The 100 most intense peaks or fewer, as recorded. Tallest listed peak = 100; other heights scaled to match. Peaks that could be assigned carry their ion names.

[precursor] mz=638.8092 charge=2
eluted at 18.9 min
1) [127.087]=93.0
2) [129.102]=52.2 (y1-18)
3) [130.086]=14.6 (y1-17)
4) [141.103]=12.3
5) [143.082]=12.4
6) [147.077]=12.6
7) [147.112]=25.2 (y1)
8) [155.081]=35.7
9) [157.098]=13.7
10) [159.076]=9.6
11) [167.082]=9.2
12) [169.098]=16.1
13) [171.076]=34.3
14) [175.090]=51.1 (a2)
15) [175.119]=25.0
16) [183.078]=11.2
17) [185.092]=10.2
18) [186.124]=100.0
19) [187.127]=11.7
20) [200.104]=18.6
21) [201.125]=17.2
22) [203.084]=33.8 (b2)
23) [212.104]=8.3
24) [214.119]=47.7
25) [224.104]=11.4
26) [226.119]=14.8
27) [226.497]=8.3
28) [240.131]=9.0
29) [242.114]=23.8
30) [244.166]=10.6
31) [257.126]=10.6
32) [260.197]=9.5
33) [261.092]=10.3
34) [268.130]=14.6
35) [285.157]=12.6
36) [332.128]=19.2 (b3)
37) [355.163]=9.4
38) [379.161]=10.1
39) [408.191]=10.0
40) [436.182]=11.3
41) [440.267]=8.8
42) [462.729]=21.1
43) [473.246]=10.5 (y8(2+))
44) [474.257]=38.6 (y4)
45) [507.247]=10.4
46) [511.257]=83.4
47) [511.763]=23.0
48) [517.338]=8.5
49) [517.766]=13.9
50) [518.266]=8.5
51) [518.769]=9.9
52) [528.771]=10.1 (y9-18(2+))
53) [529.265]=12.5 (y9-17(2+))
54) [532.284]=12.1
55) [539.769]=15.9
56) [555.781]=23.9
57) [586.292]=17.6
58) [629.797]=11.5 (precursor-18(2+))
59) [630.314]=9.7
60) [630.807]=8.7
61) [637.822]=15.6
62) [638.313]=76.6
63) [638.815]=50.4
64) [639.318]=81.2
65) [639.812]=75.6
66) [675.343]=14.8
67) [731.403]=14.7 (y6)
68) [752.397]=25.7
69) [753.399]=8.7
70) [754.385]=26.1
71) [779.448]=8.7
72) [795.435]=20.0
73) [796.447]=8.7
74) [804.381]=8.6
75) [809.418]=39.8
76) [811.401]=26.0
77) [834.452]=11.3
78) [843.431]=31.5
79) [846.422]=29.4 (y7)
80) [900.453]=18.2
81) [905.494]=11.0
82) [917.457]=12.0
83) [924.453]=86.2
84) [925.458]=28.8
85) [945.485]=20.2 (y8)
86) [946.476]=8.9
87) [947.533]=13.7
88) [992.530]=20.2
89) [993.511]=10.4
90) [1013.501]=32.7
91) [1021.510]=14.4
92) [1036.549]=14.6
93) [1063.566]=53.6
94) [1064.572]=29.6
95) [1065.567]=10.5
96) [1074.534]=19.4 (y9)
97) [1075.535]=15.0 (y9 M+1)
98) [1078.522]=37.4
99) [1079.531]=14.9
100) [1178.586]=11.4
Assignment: AMEVDEKPTEK
Certainty: 99%
Formula: C53H89N13O21S
Theoretical neutral mass: 1275.6017 Da
Precursor error: +1.7 ppm
Intensity explained: 17%
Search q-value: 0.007

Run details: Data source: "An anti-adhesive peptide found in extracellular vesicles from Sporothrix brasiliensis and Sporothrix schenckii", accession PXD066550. Sample organism: Sporothrix sp. EVs lyophilized, bead-lysed in 8 M urea, reduced (DTT), alkylated (iodoacetamide), trypsin-digested, stage-tip desalted; nanoLC C18 90-min gradient on Orbitrap Exploris 480, DDA with HCD. Proteolysis was carried out with trypsin. MS instrument: Orbitrap Exploris 480 | fragmentation: HCD.